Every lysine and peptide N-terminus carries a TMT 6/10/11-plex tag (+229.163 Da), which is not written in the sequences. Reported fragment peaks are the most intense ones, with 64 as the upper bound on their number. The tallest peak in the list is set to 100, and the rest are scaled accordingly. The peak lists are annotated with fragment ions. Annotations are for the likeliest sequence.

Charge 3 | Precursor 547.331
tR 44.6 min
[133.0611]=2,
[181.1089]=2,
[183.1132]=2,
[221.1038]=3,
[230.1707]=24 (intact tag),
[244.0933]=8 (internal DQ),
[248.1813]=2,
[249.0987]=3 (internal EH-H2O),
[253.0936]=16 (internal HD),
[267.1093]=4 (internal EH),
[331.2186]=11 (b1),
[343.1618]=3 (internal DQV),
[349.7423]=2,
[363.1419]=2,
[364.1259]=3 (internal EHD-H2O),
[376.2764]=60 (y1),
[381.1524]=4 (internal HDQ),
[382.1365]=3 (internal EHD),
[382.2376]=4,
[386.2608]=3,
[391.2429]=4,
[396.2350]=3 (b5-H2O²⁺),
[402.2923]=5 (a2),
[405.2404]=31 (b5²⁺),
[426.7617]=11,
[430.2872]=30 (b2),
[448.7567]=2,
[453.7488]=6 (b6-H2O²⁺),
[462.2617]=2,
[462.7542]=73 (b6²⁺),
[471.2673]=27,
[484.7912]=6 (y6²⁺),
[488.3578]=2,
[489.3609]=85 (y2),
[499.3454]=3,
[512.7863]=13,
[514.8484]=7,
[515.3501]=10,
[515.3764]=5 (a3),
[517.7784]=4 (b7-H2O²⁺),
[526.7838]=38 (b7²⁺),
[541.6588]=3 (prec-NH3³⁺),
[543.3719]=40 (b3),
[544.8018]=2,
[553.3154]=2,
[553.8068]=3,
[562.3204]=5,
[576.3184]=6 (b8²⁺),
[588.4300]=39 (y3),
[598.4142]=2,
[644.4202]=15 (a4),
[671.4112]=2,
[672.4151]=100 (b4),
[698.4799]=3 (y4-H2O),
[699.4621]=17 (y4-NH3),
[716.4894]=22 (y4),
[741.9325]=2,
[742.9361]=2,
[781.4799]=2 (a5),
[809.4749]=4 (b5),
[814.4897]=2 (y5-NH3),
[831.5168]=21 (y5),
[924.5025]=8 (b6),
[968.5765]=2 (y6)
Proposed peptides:
1) TVLEHDQVIK - confident
Monoisotopic mass: 1638.9711 Da
Backbone bonds with an ion: 9 of 9
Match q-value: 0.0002
Protein's organism: Drosophila melanogaster
Measured neutral mass: 1638.971 Da

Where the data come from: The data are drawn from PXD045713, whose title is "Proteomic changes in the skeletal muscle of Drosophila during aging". Derived from Drosophila melanogaster. Recorded for this sample: run type: fraction series; strain: w1118; material: thorax (skeletal muscle), male; mixed conditions: age 1 week and 8 weeks; fraction: 15. Proteolysis was carried out with trypsin. Instrument: Orbitrap Fusion, HCD.